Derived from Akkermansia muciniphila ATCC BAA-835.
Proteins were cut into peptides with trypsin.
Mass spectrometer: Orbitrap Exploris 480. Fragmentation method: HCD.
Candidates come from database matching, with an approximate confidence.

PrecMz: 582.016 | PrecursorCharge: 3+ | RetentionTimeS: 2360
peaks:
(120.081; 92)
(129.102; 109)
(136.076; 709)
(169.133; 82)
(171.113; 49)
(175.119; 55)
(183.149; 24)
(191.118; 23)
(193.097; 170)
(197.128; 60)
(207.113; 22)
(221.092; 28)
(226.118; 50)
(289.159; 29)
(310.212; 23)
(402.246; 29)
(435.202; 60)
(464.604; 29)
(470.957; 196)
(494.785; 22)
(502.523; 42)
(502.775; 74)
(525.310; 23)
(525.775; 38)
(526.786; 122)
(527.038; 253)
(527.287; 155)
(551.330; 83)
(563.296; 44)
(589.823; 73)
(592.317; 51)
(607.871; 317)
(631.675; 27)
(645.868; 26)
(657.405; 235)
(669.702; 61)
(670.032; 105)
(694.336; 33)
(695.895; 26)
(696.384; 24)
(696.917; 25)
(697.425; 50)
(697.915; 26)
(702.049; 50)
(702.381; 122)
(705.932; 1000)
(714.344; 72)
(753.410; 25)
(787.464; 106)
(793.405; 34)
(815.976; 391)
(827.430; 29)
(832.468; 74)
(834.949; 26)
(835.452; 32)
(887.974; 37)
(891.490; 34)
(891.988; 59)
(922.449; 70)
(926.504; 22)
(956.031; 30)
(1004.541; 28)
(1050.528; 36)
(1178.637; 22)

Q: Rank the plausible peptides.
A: IGYPVLLRPSFVLGGR
Probability correct: 0.99

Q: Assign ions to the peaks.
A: 120.08 imm F, 136.08 imm Y, 169.13 internal PV-CO, 171.11 b2, 175.12 y1, 193.10 internal GY-CO, 197.13 internal PV, 221.09 internal GY, 289.16 y3, 310.21 internal PVL, 402.25 y4, 470.96 y13+++, 494.79 y9++, 525.31 y14+++, 551.33 y10++, 607.87 y11++, 657.41 y12++, 697.43 y13-NH3++, 705.93 y13++, 787.46 y14++, 815.98 y15++, 832.47 y8